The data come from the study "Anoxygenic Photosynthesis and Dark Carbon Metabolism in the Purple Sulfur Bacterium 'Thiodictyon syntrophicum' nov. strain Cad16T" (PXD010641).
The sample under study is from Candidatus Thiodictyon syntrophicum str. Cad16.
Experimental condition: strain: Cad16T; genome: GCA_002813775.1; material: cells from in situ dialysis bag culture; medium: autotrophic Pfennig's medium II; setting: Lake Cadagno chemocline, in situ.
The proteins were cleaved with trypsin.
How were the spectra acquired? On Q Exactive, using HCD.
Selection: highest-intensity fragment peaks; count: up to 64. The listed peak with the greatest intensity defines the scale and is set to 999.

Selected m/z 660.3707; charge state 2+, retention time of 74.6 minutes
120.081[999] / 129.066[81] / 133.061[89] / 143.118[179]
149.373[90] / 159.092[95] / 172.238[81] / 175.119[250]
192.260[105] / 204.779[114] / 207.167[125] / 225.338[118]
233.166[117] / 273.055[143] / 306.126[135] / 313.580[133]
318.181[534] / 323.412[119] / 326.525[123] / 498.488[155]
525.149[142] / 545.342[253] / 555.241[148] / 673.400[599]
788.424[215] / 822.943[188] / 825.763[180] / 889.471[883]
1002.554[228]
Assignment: GLFLTDGAGITVR
Reliability: 99%
Competing matches: none
Modifications: none
Formula: C59H98N16O18
Calculated monoisotopic mass: 1318.7245 Da
Precursor mass error: +1.8 ppm
Intensity explained: 64%
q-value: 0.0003
Measured neutral mass: 1318.727 Da
Order not shown by the fragments: G1-F3, G7-A8, G9-V12
Annotated peaks:
120.081: F immonium
129.066: internal GA
143.118: a2
175.119: y1
318.181: b3
545.342: y5
673.400: y7
788.424: y8
889.471: y9
1002.554: y10